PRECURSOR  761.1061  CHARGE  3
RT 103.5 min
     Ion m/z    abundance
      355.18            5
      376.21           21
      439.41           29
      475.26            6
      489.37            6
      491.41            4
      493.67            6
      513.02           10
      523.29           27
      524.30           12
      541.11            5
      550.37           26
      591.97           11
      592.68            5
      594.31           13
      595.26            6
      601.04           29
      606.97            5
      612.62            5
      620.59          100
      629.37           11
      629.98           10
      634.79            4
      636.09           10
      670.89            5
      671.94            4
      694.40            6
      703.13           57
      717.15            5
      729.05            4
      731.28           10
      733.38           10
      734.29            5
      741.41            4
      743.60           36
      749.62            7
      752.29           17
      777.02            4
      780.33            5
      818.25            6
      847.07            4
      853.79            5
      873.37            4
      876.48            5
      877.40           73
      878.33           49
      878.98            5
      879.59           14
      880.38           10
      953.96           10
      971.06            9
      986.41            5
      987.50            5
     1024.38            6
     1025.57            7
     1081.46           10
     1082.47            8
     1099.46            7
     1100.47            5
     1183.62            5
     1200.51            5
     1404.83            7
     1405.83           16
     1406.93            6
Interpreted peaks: {"y1": 376.21, "y5 2+": 439.41, "b8 2+": 493.67, "y6 2+": 513.02, "y2": 523.29, "y2 M+1": 524.30, "b9 2+": 550.37, "y8 2+ or b10-H2O 2+": 591.97, "y3": 594.31, "y3 M+1": 595.26, "b10 2+": 601.04, "b11-H2O 2+": 620.59, "b11 2+ or a5": 629.37, "b12 2+": 703.13, "y4": 780.33, "b7": 873.37, "y5": 877.40, "y5 M+1": 878.33, "b16 2+": 953.96, "b8": 986.41, "y6": 1024.38, "y7": 1081.46, "y7 M+1": 1082.47, "b9": 1099.46, "b9 M+1": 1100.47, "b10": 1200.51, "b12": 1404.83}
Proposed peptides:
#1 (tmt)-GIISGSELITGFPWAFK(tmt), probability 99%
Monoisotopic mass: 2280.2924 Da
Share of listed intensity explained: 66%
Cleavages seen: 10 of 16
Protein: tRNA (32-2'-O)-methyltransferase regulator THADA (THADA, Q6YHU6)
Taxon: Homo sapiens

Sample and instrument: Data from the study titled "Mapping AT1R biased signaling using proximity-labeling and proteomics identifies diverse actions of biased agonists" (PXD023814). organism=Homo sapiens. Experimental condition: material: cells (streptavidin-enriched proximity-labeled proteins); genotype: doxycycline-inducible AT1R-APEX overexpression; extract: biotin-streptavidin enrichment; method: TMT multiplexed labeling, Orbitrap. Digest: trypsin. The technique used to fragment the peptides was CID. Fragment masses are of low resolution, good to about 0.5 m/z.